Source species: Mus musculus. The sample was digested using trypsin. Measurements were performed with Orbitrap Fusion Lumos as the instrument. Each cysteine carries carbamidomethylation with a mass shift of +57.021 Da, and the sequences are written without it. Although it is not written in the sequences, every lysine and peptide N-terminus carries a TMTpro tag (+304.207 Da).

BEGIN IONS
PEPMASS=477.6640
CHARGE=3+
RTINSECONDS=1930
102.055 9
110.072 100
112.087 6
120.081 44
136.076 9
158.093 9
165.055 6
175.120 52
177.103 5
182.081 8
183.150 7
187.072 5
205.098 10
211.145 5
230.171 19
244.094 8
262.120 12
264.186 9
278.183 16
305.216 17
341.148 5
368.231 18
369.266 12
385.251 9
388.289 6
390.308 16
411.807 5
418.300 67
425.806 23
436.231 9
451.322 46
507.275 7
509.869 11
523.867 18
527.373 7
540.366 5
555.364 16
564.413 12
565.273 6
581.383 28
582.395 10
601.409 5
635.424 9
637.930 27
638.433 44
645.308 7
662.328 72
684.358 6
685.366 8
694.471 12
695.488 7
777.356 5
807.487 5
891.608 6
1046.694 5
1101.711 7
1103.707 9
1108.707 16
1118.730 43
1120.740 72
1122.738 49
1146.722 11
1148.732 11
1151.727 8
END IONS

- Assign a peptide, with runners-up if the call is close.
  KIPVPLR [0.90]

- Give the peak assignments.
  175.120 y1; 581.383 y5; 425.806 b2^2; 368.231 y3-17; 523.867 b4^2; 305.216 intact tag; 694.471 y6; 369.266 b1^2; 158.093 y1-17; 385.251 y3; 112.087 immonium R-17
Likely co-fragmented peptide: LHVDPENFR, 3+, precursor 477.60. Ions: 436.231 y3; 555.364 b2; 565.273 y4; 662.328 y5; 777.356 y6